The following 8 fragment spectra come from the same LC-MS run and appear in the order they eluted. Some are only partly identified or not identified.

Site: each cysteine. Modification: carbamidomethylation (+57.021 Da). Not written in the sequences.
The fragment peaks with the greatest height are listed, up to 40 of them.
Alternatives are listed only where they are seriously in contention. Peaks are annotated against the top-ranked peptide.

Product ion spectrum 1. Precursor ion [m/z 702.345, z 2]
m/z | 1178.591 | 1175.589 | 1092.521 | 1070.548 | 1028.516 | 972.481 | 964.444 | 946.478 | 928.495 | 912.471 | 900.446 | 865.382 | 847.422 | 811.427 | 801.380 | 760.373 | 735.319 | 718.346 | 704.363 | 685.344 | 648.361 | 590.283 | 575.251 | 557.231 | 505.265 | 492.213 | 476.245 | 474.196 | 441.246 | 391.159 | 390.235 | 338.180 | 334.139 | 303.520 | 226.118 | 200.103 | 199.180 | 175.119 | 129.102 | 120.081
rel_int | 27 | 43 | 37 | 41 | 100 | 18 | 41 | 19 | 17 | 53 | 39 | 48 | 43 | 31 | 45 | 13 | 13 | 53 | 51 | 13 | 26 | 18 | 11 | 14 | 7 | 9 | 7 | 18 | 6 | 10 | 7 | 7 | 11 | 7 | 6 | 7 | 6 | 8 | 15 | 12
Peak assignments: 648.36 -> y6+, 811.43 -> y7+ +Y, 912.47 -> y8+ +T, 1070.55 -> y10+ +GT, 334.14 -> b3+ +[Formyl]-GTF, 391.16 -> b4+ +G, 492.21 -> b5+ +T, 129.10 -> y1-H2O+, 474.20 -> b5-H2O+, 575.25 -> b6-H2O+, 120.08 -> imm. F
Candidate: [Formyl]-GTFGTTYSATNKK
Posterior probability: 0.35

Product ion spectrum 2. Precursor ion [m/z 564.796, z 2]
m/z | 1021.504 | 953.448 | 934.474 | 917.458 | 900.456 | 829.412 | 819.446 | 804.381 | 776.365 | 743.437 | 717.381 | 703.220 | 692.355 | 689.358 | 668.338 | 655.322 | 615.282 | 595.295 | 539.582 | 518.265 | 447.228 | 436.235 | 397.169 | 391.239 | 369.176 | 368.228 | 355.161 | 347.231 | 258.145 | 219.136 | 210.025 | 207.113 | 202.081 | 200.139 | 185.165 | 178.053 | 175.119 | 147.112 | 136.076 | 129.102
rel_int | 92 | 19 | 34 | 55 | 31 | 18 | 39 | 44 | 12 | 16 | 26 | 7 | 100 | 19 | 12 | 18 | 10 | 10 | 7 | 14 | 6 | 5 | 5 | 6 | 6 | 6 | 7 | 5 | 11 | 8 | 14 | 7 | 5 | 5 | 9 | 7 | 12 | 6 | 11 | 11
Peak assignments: 175.12 -> y1+ +R, 595.30 -> y4+ +FCL, 692.36 -> y5+ +P, 829.41 -> y6+ +H, 900.46 -> y7+ +A, 436.24 -> b4+, 953.45 -> b8+, 258.15 -> b5-H2O++, 200.14 -> a2+
Candidate: NIAHPFCLR selected as M+1
Posterior probability: 0.98
Intensity explained: 29%
Protein's organism: Chlamydomonas reinhardtii

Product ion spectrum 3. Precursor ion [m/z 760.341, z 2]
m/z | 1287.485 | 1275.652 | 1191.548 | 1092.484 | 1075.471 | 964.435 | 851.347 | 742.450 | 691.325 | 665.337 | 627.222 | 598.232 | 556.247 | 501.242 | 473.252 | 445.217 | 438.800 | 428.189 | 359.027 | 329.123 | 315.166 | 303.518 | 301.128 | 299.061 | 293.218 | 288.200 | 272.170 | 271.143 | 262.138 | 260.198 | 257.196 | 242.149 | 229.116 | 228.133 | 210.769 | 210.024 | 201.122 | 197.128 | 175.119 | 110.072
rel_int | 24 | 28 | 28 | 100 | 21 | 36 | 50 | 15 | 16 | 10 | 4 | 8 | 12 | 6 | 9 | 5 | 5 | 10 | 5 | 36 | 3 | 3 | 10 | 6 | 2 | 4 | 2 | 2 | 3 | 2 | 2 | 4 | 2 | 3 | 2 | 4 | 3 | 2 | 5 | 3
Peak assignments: 175.12 -> y1+ +R, 691.33 -> y6+, 851.35 -> y7+ +C, 964.44 -> y8+ +I, 1092.48 -> y9+ +Q, 1191.55 -> y10+ +V, 329.12 -> b2+ +[Formyl]-YH, 428.19 -> b3+ +V, 556.25 -> b4+ +Q, 1075.47 -> y9-NH3+, 301.13 -> a2+, 228.13 -> internal VQ, 242.15 -> internal QI, 110.07 -> imm. H
Candidate: [Formyl]-YHVQICGTTPCR
Posterior probability: 0.90
Intensity explained: 67%
Protein's organism: Chlamydomonas reinhardtii

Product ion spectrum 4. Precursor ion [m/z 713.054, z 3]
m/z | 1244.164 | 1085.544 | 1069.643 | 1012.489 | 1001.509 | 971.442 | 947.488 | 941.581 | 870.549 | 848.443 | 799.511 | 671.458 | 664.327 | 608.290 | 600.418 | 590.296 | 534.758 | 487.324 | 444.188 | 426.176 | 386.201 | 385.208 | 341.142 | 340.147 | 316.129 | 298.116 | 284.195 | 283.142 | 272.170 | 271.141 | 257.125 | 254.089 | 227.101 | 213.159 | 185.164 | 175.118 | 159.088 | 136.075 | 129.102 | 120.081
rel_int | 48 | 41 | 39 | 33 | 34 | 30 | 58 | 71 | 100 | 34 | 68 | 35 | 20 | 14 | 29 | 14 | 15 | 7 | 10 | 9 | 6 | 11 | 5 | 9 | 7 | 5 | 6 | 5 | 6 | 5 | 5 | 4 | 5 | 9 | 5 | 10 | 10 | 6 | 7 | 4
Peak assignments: 175.12 -> y1+ +R, 600.42 -> y5+, 671.46 -> y6+ +A, 799.51 -> y7+ +Q, 870.55 -> y8+ +A, 941.58 -> y9+ +A, 1069.64 -> y10+ +Q, 316.13 -> b2+ +[Formyl]-TW, 444.19 -> b3+ +Q, 534.76 -> b9++, 298.12 -> b2-H2O+, 426.18 -> b3-H2O+, 227.10 -> internal PE, 271.14 -> internal QAA, 341.14 -> internal PEN
Candidate: [Formyl]-TWQGKPENVQAAQAALLKR
Posterior probability: 0.85
Intensity explained: 49%
Protein's organism: Chlamydomonas reinhardtii

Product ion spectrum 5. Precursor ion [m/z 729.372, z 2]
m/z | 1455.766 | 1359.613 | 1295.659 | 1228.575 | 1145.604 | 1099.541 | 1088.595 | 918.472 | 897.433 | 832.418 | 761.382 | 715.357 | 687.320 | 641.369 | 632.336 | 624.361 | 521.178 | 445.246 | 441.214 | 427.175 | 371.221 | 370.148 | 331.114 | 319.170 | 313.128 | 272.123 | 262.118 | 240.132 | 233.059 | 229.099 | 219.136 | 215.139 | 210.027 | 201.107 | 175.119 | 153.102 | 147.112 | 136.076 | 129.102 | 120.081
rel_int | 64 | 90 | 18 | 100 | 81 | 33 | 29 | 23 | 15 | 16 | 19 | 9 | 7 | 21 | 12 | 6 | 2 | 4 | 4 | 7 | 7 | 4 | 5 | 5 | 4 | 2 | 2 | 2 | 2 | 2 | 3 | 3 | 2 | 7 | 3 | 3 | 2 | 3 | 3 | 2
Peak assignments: 175.12 -> y1+ +R, 445.25 -> y5+, 641.37 -> y7+ +PV, 918.47 -> y9+ +NY, 1088.60 -> y11+ +GI, 1145.60 -> y12+ +G, 313.13 -> b2+ +[Formyl]-HF, 370.15 -> b3+ +G, 427.18 -> b4+ +G, 262.12 -> internal FGG, 120.08 -> imm. F, 136.08 -> imm. Y
Candidate: [Formyl]-HFGGINYPVGGVGR
Posterior probability: 0.85
Intensity explained: 29%
Protein's organism: Chlamydomonas reinhardtii

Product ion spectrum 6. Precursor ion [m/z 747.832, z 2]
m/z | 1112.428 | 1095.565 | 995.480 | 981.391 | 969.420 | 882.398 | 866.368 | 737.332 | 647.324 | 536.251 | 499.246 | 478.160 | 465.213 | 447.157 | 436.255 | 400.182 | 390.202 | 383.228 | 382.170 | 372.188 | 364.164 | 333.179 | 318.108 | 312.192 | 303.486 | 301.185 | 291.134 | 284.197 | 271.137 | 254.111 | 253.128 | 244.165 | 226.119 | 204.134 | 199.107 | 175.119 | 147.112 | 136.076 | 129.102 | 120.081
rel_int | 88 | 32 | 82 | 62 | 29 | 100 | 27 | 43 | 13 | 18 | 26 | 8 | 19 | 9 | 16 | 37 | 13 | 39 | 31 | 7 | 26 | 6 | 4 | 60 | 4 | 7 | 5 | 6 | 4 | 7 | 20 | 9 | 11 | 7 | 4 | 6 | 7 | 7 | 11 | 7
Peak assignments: 147.11 -> y1+ +K, 204.13 -> y2+ +G, 364.16 -> y3+ +C, 465.21 -> y4+ +T, 536.25 -> y5+ +A, 737.33 -> y7+ +SN, 866.37 -> y8+ +E, 981.39 -> y9+ +D, 1112.43 -> y10+ +M, 199.11 -> b2+ +[Formyl]-GI, 312.19 -> b3+ +L, 383.23 -> b4+ +A, 129.10 -> y1-H2O+, 284.20 -> a3+
Candidate: [Formyl]-GILAMDESNATCGK
Posterior probability: 0.90
Intensity explained: 46%
Protein's organism: Chlamydomonas reinhardtii

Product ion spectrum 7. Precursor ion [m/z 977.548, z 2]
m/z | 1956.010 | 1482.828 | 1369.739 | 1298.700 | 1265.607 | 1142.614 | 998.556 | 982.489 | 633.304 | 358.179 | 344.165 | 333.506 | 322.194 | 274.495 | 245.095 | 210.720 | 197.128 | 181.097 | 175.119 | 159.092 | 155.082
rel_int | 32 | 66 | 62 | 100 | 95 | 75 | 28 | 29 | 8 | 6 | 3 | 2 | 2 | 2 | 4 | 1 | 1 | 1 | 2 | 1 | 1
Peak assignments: 175.12 -> y1+ +R, 998.56 -> y9+, 1142.61 -> y11+ +GS, 1298.70 -> y13+ +GV, 1369.74 -> y14+ +A, 1482.83 -> y15+ +L, 155.08 -> internal PG, 245.10 -> internal PM[Oxidation], 358.18 -> internal LPM[Oxidation]
Candidate: LLPM[Oxidation]LAGVGSPGTIQEVVR selected as M+1
Posterior probability: 0.90
Intensity explained: 66%
Protein's organism: Chlamydomonas reinhardtii

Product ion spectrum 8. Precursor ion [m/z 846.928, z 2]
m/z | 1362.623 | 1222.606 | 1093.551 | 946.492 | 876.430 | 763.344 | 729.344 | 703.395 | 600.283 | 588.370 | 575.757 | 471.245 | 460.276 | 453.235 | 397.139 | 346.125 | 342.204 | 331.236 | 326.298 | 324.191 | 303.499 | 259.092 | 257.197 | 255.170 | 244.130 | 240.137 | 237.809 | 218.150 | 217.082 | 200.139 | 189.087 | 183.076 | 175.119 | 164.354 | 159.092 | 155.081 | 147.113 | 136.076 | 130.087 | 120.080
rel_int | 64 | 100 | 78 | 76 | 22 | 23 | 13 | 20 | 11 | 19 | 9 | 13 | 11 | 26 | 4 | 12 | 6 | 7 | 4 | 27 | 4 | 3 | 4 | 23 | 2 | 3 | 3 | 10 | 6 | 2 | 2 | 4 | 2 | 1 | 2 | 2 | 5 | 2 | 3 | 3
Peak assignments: 147.11 -> y1+ +K, 218.15 -> y2+ +A, 331.24 -> y3+ +I, 460.28 -> y4+ +E, 588.37 -> y5+ +K, 703.40 -> y6+ +D, 946.49 -> y8+ +GW, 1093.55 -> y9+ +F, 1222.61 -> y10+ +E, 255.17 -> b2+ +[Formyl]-IL, 342.20 -> b3+ +S, 471.25 -> b4+ +E, 600.28 -> b5+ +E, 1362.62 -> b11+, 130.09 -> y1-NH3+, 200.14 -> y2-H2O+, 324.19 -> b3-H2O+, 453.24 -> b4-H2O+, 729.34 -> b6-H2O+, 189.09 -> internal SE-CO, 217.08 -> internal SE, 244.13 -> internal DK, 259.09 -> internal EE, 346.13 -> internal SEE, 120.08 -> imm. F, 159.09 -> imm. W
Candidate: [Formyl]-ILSEEFGWDKEIAK
Posterior probability: 0.90
Intensity explained: 87%
Protein's organism: Chlamydomonas reinhardtii

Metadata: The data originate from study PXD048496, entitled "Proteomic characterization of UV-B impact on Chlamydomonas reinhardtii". Sampled organism(s): Chlamydomonas reinhardtii. The study examines how UV-B exposure changes the proteome of the green alga Chlamydomonas reinhardtii, with attention to photoprotection and light-harvesting complex proteins. Cells were exposed to UV-B or kept under a UV-B-blocking filter, both under dim white light, for 16 h, in three biological replicates each. Sample details: material: cells, membrane-enriched pellet; treatment: UV-B; time: 16 h; medium: High Salt Medium. Proteins were subjected to digestion with trypsin. Instrument | Q Exactive HF.